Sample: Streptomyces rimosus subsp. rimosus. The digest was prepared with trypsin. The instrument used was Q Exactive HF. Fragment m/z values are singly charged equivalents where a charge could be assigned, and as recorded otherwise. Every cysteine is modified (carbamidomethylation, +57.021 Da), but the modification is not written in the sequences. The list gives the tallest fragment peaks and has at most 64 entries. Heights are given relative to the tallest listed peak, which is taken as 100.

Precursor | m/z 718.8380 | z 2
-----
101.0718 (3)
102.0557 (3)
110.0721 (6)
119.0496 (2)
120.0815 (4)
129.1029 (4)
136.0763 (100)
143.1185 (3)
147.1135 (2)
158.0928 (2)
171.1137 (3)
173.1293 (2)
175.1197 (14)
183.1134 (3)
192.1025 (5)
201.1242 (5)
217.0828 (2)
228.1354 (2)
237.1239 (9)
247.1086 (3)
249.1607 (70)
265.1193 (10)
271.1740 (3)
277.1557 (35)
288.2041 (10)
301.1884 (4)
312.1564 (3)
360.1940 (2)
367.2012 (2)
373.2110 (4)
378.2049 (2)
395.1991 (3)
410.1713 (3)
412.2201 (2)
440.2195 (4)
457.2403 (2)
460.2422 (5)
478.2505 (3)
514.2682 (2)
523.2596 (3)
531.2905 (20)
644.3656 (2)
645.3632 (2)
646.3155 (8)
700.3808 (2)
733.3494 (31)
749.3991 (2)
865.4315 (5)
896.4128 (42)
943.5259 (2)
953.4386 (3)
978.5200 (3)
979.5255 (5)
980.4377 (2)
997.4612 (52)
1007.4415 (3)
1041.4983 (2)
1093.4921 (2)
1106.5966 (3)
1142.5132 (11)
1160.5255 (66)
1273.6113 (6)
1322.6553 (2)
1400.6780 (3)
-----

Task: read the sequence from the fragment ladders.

From precursor m/z 718.8380 and charge 2+, the neutral mass comes to 1435.661 Da.

y ions in order from the C-terminus, measured from water plus a proton (19.018):
y1 175.1197: +156.1019 = R
y2 288.2041: +113.0844 = L/I
y4 531.2905: +243.0864 = tentatively D + Q, or E + N, or G + W, order unknown
y5 646.3155: +115.0250 = D
y6 733.3494: +87.0339 = S
y7 896.4128: +163.0634 = Y
y8 997.4612: +101.0484 = T
y9 1160.5255: +163.0643 = Y
y10 1273.6113: +113.0858 = L/I
From the end of the y ladder to the whole peptide (MH+): 163.06 = Y

From the N-terminus, the b series, with one proton (1.007) as its origin:
b2 277.1557: +276.1484 = tentatively L/I + Y, order unknown
b3 440.2195: +163.0638 = Y

Partial sequence: YLYTYSD[243.0864]LR. L = Leu or Ile.

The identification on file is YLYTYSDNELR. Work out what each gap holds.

NE accounts for the 243.0864 gap (calc. 243.086).
The peptide's calculated mass is 1435.662 Da.

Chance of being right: 99%
Peaks accounted for:
immonium Y 136.08
a2 249.16
y9 1160.53
y8 997.46
y7 896.41
b2 277.16
y6 733.35
y4 531.29
y1 175.12
y9-H2O 1142.51
y2 288.20
int(YT) 265.12
int(YT-CO) 237.12
y5 646.32
y10 1273.61
b3 440.22
int(YT-H2O) 247.11
immonium E 102.06
y2-NH3 271.17
b4-H2O 523.26
int(LYT-H2O) 360.19
y4-NH3 514.27
y1-NH3 158.09
int(LYT) 378.20
a3 412.22
y8-NH3 980.44